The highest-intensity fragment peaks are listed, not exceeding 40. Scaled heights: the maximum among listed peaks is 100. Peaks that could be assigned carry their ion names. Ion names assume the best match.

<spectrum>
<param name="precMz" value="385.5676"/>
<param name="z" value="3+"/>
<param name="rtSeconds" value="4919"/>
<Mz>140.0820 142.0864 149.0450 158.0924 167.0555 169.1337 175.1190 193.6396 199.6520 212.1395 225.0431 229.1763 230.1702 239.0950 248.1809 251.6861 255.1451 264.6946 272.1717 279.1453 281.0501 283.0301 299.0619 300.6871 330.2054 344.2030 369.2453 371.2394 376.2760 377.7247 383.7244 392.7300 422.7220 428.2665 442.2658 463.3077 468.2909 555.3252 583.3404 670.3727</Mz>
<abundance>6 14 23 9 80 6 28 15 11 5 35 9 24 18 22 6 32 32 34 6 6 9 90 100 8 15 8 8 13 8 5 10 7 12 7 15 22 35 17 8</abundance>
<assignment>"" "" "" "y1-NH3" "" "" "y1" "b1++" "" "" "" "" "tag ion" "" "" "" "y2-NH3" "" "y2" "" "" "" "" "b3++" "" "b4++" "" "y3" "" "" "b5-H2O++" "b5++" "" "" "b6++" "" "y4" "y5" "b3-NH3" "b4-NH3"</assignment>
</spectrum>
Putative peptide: (+229.16)-RVDSPVPR [confident]
Formula: C47[13C]4H88N15[15N]O14; Calculated monoisotopic mass: 1153.6770 Da; Intensity explained: 45%; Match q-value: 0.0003; Protein: Stromelysin-3 (MMP11, P24347); Species: Homo sapiens; Precursor neutral mass: 1153.681 Da

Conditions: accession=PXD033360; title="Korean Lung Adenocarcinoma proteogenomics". The sample was taken from Homo sapiens. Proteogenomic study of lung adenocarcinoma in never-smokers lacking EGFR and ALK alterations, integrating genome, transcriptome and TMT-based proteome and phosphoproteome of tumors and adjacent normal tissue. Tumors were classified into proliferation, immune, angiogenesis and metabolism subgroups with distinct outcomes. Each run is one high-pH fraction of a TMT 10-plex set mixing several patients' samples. Recorded for this sample: material: lung tissue; clinical group: never-smoker lung adenocarcinoma without EGFR or ALK alteration; extract: tryptic peptides, high-pH reversed-phase fraction, global proteome; fraction: 8. The protease used was trypsin. Which instrument and fragmentation? Q Exactive and HCD.